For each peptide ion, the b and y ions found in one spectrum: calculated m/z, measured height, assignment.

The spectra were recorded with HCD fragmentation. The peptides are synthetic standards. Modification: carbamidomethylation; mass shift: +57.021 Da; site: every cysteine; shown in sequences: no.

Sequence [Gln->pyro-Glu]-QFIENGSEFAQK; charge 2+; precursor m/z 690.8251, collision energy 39
BEGIN PEAKS
peak 147.113 / 94 [y1]
peak 259.108 / 23 [b2]
peak 275.171 / 55 [y2]
peak 346.208 / 100 [y3]
peak 372.192 / 38 [b3]
peak 493.277 / 76 [y4]
peak 622.320 / 21 [y5]
peak 672.299 / 13 [b6]
peak 709.352 / 20 [y6]
peak 766.373 / 57 [y7]
peak 880.416 / 34 [y8]
peak 1009.458 / 17 [y9]
END PEAKS

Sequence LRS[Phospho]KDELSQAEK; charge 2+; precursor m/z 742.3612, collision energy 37
BEGIN PEAKS
peak 147.113 / 97 [y1]
peak 270.192 / 48 [b2]
peak 276.155 / 66 [y2]
peak 338.187 / 3 [y6++]
peak 347.193 / 100 [y3]
peak 402.709 / 2 [y7++]
peak 405.181 / 3 [b6++]
peak 437.191 / 14 [b3]
peak 461.723 / 9 [b7++]
peak 475.251 / 21 [y4]
peak 505.239 / 7 [b8++]
peak 562.283 / 56 [y5]
peak 565.286 / 13 [b4]
peak 569.269 / 11 [b9++]
peak 604.787 / 6 [b10++]
peak 669.308 / 5 [b11++]
peak 675.367 / 24 [y6]
peak 680.313 / 30 [b5]
peak 804.410 / 33 [y7]
peak 809.355 / 24 [b6]
peak 919.437 / 14 [y8]
peak 922.439 / 20 [b7]
peak 1009.471 / 8 [b8]
peak 1047.532 / 17 [y9]
peak 1137.530 / 12 [b9]
peak 1208.567 / 10 [b10]
peak 1337.610 / 7 [b11]
END PEAKS

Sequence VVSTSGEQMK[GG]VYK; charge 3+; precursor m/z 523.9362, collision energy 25
BEGIN PEAKS
peak 147.113 / 10 [y1]
peak 199.144 / 24 [b2]
peak 310.176 / 12 [y2]
peak 409.245 / 6 [y3]
peak 455.744 / 2 [y6++]
peak 548.776 / 2 [y8++]
peak 592.292 / 25 [y9++]
peak 642.816 / 11 [y10++]
peak 651.382 / 9 [y4]
peak 660.320 / 5 [b7]
peak 686.332 / 100 [y11++]
peak 735.867 / 19 [y12++]
peak 782.423 / 10 [y5]
peak 910.482 / 10 [y6]
peak 1039.524 / 2 [y7]
peak 1096.546 / 9 [y8]
peak 1183.578 / 12 [y9]
END PEAKS

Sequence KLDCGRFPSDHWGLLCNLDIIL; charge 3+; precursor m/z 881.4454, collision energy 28
BEGIN PEAKS
peak 132.102 / 6 [y1]
peak 245.186 / 49 [y2]
peak 357.213 / 6 [b3]
peak 588.777 / 3 [b10++]
peak 657.306 / 6 [b11++]
peak 750.346 / 9 [b12++]
peak 778.857 / 6 [b13++]
peak 835.399 / 17 [b14++]
peak 891.941 / 23 [b15++]
peak 971.956 / 6 [b16++]
peak 1028.978 / 14 [b17++]
peak 1085.520 / 9 [b18++]
peak 1143.033 / 100 [b19++]
peak 1176.547 / 3 [b10]
peak 1199.575 / 57 [b20++]
peak 1256.117 / 6 [b21++]
END PEAKS

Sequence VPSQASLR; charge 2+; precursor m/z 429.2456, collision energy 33
BEGIN PEAKS
peak 175.119 / 26 [y1]
peak 197.128 / 7 [b2]
peak 287.669 / 30 [y5++]
peak 288.203 / 3 [y2]
peak 331.185 / 44 [y6++]
peak 375.235 / 15 [y3]
peak 379.711 / 60 [y7++]
peak 446.272 / 26 [y4]
peak 574.331 / 100 [y5]
peak 661.363 / 100 [y6]
peak 758.416 / 32 [y7]
END PEAKS

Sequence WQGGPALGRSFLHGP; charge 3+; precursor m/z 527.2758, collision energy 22
BEGIN PEAKS
peak 173.092 / 5 [y2]
peak 315.145 / 21 [b2]
peak 576.320 / 4 [y11++]
peak 604.830 / 5 [y12++]
peak 633.341 / 100 [y13++]
peak 697.370 / 14 [y14++]
peak 704.368 / 4 [b13++]
END PEAKS